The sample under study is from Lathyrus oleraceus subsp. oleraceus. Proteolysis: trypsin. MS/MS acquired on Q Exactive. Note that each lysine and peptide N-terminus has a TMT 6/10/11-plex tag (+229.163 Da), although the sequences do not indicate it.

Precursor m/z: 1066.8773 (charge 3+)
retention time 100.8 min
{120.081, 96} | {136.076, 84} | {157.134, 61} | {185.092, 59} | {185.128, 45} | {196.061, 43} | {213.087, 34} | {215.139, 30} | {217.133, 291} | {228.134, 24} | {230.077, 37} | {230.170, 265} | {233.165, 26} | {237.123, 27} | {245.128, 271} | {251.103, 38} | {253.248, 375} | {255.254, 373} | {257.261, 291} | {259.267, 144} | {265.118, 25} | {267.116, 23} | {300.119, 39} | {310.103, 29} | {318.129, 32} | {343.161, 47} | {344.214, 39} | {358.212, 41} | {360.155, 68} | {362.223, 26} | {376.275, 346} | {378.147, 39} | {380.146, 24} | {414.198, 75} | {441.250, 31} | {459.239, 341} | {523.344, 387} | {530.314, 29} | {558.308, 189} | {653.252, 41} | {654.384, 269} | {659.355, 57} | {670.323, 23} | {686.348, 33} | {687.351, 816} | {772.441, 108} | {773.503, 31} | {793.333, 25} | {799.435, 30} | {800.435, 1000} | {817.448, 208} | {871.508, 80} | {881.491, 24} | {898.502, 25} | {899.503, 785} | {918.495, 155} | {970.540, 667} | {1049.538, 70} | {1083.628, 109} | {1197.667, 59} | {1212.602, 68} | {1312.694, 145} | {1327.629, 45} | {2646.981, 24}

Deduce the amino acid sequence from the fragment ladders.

Taking the precursor at m/z 1066.8773 with its charge of 3+, we get a neutral mass of 3197.610 Da.

The y ions, taken from the C-terminus, build up from water plus a proton (19.018):
y1 376.275: +357.257 = K(+229.16)
y2 523.344: +147.069 = F
y3 654.384: +131.040 = M
y4 817.448: +163.064 = Y
y5 918.495: +101.047 = T
y6 1049.538: +131.043 = M
y7 1212.602: +163.064 = Y
y8 1327.629: +115.027 = D
From the final y ion to the full peptide (MH+): 1870.99 = unidentified residues

b fragments, read from the N-terminus, starting with one proton (1.007):
b1 344.214: +343.207 = N with the terminal +229.16
b2 459.239: +115.025 = D
b3 558.308: +99.069 = V
b4 687.351: +129.043 = E
b5 800.435: +113.084 = L/I
b6 899.503: +99.068 = V
b7 970.540: +71.037 = A
b8 1083.628: +113.088 = L/I
b9 1197.667: +114.039 = N
b10 1312.694: +115.027 = D

b 1312.694 plus y 1327.629 differs from the neutral mass plus two protons by 559.30 = unidentified residues

Together the steps give NDVELVALND<gap 559.30>DYMTYMFK, with each open stretch written as its mass. L = Leu or Ile.

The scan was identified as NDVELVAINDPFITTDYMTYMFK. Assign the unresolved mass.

559.30: PFITT, 559.301 by calculation
Total: 3197.607 Da calculated, 3197.610 Da from the precursor.

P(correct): 0.99
Ions assigned:
b_5 800.44
b_4 687.35
b_6 899.50
b_7 970.54
y_2 523.34
y_1 376.28
b_2 459.24
PF-CO internal 217.13
PF internal 245.13
y_3 654.38
cleaved tag 230.17
y_4 817.45
b_3 558.31
y_5 918.50
b_10 1312.69
b_8 1083.63
a_5 772.44
imm F 120.08
imm Y 136.08
a_6 871.51
AIND internal 414.20
y_6 1049.54
y_7 1212.60
DPF internal 360.16
AI-CO internal 157.13
DP-CO internal 185.09
b_9 1197.67
a_4 659.36
IND internal 343.16
AI internal 185.13
y_8 1327.63
PFI internal 358.21
TTD-H2O internal 300.12
b_1 344.21
ND internal 230.08
DP internal 213.09
TTD internal 318.13
IT internal 215.14
y_4-H2O 799.44
a_3 530.31
TY-CO internal 237.12
TY internal 265.12
b_6-H2O 881.49
IN internal 228.13
TDY internal 380.15
b_4-NH3 670.32